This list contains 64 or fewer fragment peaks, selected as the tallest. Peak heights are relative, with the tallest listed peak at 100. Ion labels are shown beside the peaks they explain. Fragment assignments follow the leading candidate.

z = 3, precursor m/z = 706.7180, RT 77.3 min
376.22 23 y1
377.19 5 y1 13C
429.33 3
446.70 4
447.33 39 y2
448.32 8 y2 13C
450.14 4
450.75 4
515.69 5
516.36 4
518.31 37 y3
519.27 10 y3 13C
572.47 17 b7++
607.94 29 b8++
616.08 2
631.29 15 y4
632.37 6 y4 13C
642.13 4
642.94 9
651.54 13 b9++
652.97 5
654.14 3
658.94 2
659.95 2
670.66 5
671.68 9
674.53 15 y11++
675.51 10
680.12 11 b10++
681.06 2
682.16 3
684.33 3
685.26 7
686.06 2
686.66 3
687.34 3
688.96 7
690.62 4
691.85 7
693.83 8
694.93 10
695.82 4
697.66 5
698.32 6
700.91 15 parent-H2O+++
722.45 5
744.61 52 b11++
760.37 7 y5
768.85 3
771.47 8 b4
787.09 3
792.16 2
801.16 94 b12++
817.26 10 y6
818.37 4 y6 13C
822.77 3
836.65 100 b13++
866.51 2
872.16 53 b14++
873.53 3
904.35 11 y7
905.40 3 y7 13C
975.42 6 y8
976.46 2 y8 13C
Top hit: [+229.1629]-EFQHQMLASGELAAK[+229.1629]
Match confidence: near certain
Precursor mass error: -1.1 ppm; Matched intensity: 78%; Backbone bonds with an ion: 9 of 14; Stretches of unproven order: E1-H4, Q5-L7

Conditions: Species of origin: Mus musculus. The proteins were cleaved with trypsin. Precursors were fragmented using CID. MS2 resolution: low (0.5 m/z tolerance).